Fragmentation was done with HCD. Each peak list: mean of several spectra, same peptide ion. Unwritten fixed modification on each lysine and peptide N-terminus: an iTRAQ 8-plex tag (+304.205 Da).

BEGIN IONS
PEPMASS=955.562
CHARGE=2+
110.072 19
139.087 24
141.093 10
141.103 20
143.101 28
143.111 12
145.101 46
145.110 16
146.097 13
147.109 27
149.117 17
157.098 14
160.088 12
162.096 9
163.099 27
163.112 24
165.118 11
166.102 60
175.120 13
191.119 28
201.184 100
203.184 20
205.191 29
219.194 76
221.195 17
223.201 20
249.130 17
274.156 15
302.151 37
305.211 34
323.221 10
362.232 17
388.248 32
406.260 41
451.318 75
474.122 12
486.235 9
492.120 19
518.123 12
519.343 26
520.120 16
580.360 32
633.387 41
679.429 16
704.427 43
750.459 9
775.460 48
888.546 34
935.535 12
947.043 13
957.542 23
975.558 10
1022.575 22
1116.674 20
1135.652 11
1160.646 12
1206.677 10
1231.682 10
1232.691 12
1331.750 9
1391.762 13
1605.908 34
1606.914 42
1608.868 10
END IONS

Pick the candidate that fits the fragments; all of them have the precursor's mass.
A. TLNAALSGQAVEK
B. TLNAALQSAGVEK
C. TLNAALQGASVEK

A fits best. Count of matched b and y ions: 18 for A, 14 for B and 14 for C.

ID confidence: confident, 99%
Fragment ions: y1 = 451.318; b5 = 775.460; b4 = 704.427; b1 = 406.260; b3 = 633.387; cleaved tag = 305.211; b6 = 888.546; y2 = 580.360; b2 = 519.343; b7-H2O = 957.542; y7 = 1022.575; y3 = 679.429; precursor-NH3++ = 947.043; y11 = 1391.762; y6 = 935.535; b10 iso1 = 1232.691; b9 = 1160.646; y8 = 1135.652; y9 = 1206.677; b10 = 1231.682; b7 = 975.558; y4 = 750.459